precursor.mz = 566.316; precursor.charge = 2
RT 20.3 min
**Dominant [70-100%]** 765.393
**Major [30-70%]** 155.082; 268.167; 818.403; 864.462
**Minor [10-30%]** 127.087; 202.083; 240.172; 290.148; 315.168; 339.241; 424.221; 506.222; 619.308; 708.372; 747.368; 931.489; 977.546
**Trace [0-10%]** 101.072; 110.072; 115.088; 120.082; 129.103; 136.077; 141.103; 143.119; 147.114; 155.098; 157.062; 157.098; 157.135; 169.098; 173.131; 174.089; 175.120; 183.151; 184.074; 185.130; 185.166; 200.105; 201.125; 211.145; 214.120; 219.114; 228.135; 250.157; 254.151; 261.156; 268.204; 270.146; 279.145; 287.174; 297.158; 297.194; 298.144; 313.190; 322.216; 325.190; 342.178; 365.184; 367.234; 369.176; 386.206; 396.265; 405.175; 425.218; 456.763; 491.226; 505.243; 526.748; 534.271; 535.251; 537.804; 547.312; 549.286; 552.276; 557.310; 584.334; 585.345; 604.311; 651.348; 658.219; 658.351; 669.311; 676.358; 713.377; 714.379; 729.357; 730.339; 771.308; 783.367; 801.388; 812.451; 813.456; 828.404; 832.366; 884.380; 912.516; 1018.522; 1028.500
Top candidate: GPLVGGVQYGGK (very high)
Modifications: none
Chemical formula: C51H82N14O15
From protein: Glycosyltransferase family 1 protein (C3Y92_14530, A0A4P6HMC7)
Position in protein: 224-235
Fragment annotation:
| m/z | ion |
|---|---|
| 101.072 | Q immonium |
| 127.087 | a2 |
| 129.103 | y1-H2O |
| 136.077 | Y immonium |
| 147.114 | y1 |
| 155.082 | b2 |
| 157.098 | internal VG |
| 183.151 | internal PL-CO |
| 211.145 | internal PL |
| 214.120 | internal VGG |
| 228.135 | internal VQ |
| 240.172 | a3 |
| 250.157 | b3-H2O |
| 261.156 | y3 |
| 268.167 | b3 |
| 313.190 | internal VGGV |
| 339.241 | a4 |
| 342.178 | internal GGVQ |
| 367.234 | b4 |
| 424.221 | y4 |
| 535.251 | y5-NH3 |
| 537.804 | y11^2+ |
| 552.276 | y5 |
| 557.310 | p-H2O^2+ |
| 651.348 | y6 |
| 708.372 | y7 |
| 765.393 | y8 |
| 864.462 | y9 |
| 977.546 | y10 |
Likely co-fragmented peptide: NSLAQITDDR (2+), giving y1 175.120, b2 202.083, y2 290.148, b3 315.168, b4 386.206, y3 405.175, y4 506.222, y5 619.308, y6 747.368, y7 818.403, y8 931.489, y9 1018.522

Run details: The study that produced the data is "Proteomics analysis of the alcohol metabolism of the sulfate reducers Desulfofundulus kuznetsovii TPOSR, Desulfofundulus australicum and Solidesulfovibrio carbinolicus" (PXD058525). Peptides were produced with trypsin as the protease. The peptide ions were fragmented by HCD; the mass spectrometer was Orbitrap Exploris 480.